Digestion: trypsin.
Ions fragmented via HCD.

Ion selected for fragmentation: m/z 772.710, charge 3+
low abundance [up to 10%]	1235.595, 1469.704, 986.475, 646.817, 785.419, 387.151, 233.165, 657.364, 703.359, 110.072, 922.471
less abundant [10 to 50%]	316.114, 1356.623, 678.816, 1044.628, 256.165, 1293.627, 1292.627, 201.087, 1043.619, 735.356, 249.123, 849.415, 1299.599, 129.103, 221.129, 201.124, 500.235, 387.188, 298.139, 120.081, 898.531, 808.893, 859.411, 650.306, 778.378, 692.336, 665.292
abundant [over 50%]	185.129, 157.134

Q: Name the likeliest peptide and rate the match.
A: {"LAAEDVTFIGPDTHAIQAM(ox)GDK": "secure"}

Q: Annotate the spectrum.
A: 185.129 is b2 | 157.134 is a2 | 316.114 is AED internal | 1356.623 is y13 | 678.816 is y13²⁺ | 256.165 is b3 | 1293.627 is y13-CH4SO+i | 1292.627 is y13-CH4SO | 201.087 is AE internal | 735.356 is y14²⁺ | 249.123 is TF internal | 849.415 is y8 | 1299.599 is y12 | 129.103 is y1-H2O | 221.129 is TF-CO internal | 201.124 is VT internal | 500.235 is b5 | 120.081 is F immonium | 808.893 is y15²⁺ | 859.411 is y16²⁺ | 650.306 is y12²⁺ | 778.378 is y7 | 665.292 is y6 | 1235.595 is y12-CH4SO | 1469.704 is y14 | 986.475 is y9 | 646.817 is y13-CH4SO²⁺ | 785.419 is y8-CH4SO | 387.151 is AAED internal | 703.359 is y14-CH4SO²⁺ | 110.072 is H immonium | 922.471 is y9-CH4SO

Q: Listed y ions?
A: y6, y7, y8, y9, y12, y13, y14, y15 and y16.

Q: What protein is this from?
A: Propionyl-CoA carboxylase alpha chain, mitochondrial (Pcca, Q91ZA3), residues 152 to 173.

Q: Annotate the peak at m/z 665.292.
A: The ion y6 gives the peak at m/z 665.292; it corresponds to the last 6 residues (QAMGDK), charge 1+.

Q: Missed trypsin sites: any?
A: No site was missed.